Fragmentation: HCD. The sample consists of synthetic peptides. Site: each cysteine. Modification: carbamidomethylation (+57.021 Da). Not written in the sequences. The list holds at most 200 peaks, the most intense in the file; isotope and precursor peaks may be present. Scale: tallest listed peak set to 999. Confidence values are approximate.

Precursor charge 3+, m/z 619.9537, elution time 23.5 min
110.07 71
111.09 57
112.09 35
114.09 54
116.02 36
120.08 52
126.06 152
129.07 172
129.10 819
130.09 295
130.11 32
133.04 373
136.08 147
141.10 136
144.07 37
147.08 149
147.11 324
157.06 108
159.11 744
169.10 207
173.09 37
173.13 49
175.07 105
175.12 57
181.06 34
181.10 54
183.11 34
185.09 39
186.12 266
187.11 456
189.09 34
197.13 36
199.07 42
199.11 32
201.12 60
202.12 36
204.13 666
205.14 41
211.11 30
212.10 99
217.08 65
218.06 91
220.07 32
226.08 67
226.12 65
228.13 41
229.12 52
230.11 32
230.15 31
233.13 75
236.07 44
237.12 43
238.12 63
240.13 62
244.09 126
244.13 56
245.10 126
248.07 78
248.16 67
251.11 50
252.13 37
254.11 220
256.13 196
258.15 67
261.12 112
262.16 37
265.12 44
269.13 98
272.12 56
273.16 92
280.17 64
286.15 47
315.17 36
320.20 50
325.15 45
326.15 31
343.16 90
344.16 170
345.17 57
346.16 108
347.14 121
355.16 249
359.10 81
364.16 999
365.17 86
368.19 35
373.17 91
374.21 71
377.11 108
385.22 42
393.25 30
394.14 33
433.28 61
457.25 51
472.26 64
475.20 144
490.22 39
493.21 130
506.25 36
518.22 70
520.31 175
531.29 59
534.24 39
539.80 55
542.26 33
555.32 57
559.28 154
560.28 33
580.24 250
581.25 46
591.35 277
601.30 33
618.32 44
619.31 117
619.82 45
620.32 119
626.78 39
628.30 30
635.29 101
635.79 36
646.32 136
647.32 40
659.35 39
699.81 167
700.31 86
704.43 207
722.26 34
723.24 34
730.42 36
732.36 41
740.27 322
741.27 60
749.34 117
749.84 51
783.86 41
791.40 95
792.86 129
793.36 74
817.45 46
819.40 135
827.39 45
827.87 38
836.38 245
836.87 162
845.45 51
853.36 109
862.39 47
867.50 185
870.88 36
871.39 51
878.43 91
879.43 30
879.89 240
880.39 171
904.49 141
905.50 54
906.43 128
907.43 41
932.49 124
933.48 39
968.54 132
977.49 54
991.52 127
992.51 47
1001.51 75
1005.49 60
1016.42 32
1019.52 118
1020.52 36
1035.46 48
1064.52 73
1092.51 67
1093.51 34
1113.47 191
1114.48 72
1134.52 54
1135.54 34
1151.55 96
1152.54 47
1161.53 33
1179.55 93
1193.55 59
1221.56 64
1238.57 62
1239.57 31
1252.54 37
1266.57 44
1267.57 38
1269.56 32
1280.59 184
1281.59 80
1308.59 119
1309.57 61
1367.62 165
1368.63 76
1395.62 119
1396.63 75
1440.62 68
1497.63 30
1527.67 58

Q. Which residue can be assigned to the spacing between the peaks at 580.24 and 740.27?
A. With a residue mass of 160.03, cysteine (C) with carbamidomethylation matches the gap of 160.03.

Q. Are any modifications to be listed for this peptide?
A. None.

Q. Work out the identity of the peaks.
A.
ion	m/z
y1	147.11
y2	204.13
y3	364.16
y4	493.21
y5	580.24
y6	740.27
y7	853.36
y8	1016.42
y9	1113.47
y10^2	635.29
y11^2	699.81
y12^2	749.34
y13^2	792.86
y14^2	836.38
y15^2	879.89
b2	187.11
b9	1005.49
y1-18	129.10
y1-17	130.09
y2-18	186.12
y3-18	346.16
y3-17	347.14
y4-18	475.20
y6-18	722.26
y6-17	723.24
y10-17	1252.54
y10-17^2	626.78
y13-18^2	783.86
y15-18^2	870.88
b2-18	169.10
b3-18	256.13
b4-18	343.16
a2	159.11
internal SS-28	147.08
internal SS-18	157.06
internal SS	175.07
internal SE-28	189.09
internal SE-18	199.07
internal VE-28	201.12
internal VE-18	211.11
internal SE	217.08
internal CG	218.06
internal CS-28	220.07
internal VE	229.12
internal PY-28	233.13
internal CS	248.07
internal PY	261.12
internal ER	286.15
internal CSE-18	359.10
internal PYI	374.21
internal CSE	377.11
internal VER	385.22
internal PYIC	534.24
imm(R-17)	112.09
imm(C(cam))	133.04
imm(Y)	136.08
y1-18 M+1	130.11
y2 M+1	205.14
y3 M+1	365.17
y5 M+1	581.25
y10^2 M+1	635.79
y11^2 M+1	700.31
y6 M+1	741.27
y12^2 M+1	749.84
y13^2 M+1	793.36
y14^2 M+1	836.87
y15-18^2 M+1	871.39
y15^2 M+1	880.39
y9 M+1	1114.48

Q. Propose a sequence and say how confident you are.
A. VSSSVERPYICSECGK [0.99]

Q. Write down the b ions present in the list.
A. b2 and b9.

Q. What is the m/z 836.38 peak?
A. The peak at m/z 836.38 comes from y14^2, that is, the last 14 residues (SSVERPYICSECGK), charge 2+.

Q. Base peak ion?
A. The ion observed at m/z 364.16 is y3. It represents the last 3 residues (CGK), charge 1+.

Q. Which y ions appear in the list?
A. y1, y2, y3, y4, y5, y6, y7, y8, y9, y10, y11, y12, y13, y14 and y15.